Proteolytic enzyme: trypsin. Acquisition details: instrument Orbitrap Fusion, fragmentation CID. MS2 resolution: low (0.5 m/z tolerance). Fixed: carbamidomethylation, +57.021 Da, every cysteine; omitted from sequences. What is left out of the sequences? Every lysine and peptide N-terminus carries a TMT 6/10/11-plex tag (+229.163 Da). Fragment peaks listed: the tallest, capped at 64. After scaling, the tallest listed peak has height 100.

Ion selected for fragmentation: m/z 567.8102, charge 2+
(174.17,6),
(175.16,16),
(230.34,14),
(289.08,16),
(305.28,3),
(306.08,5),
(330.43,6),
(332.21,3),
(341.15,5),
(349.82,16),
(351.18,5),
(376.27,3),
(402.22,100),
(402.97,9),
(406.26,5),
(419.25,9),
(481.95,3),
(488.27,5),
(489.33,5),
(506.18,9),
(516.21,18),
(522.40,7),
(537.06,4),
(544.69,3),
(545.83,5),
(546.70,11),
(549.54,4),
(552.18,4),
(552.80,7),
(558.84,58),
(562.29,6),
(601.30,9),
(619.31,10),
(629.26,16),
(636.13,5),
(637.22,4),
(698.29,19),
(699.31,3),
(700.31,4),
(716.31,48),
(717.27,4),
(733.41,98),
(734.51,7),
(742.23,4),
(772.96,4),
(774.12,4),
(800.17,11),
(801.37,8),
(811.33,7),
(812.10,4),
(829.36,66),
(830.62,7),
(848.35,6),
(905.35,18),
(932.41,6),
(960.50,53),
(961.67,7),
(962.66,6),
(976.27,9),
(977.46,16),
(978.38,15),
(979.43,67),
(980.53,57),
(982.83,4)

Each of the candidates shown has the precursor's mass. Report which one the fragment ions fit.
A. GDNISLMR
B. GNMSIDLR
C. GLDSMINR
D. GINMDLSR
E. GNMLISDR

Answer A: GDNISLMR.

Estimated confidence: 99%
Peaks accounted for: 175.16 = y1; 306.08 = y2; 419.25 = y3; 506.18 = y4; 619.31 = y5; 733.41 = y6; 848.35 = y7; 402.22 = b2; 516.21 = b3; 629.26 = b4; 716.31 = b5; 829.36 = b6; 960.50 = b7; 289.08 = y2-17; 698.29 = b5-18; 811.33 = b6-18; 601.30 = y5-18 or a4; 558.84 = precursor-18^2; 717.27 = b5+i; 734.51 = y6+i; 961.67 = b7+i